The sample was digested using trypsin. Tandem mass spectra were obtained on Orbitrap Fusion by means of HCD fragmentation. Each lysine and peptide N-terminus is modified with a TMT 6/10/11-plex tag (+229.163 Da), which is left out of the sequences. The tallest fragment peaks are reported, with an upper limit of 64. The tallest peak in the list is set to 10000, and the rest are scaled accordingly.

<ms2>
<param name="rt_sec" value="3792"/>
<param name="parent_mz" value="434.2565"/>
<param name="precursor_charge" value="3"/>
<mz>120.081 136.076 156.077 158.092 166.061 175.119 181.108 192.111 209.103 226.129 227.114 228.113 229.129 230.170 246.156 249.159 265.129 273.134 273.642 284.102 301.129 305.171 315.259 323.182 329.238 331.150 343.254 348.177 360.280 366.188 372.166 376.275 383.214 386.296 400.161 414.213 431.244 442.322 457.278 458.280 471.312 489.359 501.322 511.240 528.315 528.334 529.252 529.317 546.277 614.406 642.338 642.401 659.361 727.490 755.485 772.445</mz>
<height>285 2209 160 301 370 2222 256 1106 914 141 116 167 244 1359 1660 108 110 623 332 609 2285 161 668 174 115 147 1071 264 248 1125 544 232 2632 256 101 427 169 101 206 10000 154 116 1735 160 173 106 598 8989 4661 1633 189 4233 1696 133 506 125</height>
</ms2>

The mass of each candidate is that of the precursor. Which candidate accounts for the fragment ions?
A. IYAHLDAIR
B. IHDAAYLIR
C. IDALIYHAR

C, namely IDALIYHAR. Match counts for b and y ions: 2 for A, 2 for B and 13 for C.

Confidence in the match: 99%
Labelled peaks: 136.08 (Imm-Y); 158.09 (y1-NH3+); 175.12 (y1+); 181.11 (internal HA-CO); 192.11 (y3++); 209.10 (internal HA); 229.13 (y2-NH3+); 230.17 (tag ion); 246.16 (y2+); 265.13 (y4-NH3++); 273.13 (internal YH-CO); 273.64 (y4++); 301.13 (internal YH); 315.26 (a1+); 343.25 (b1+); 366.19 (y3-NH3+); 372.17 (internal YHA); 383.21 (y3+); 414.21 (internal IYH); 458.28 (b2+); 501.32 (a3+); 529.25 (y4-NH3+); 529.32 (b3+); 546.28 (y4+); 614.41 (a4+); 642.34 (y5-NH3+); 642.40 (b4+); 659.36 (y5+); 727.49 (a5+); 755.49 (b5+); 772.45 (y6+)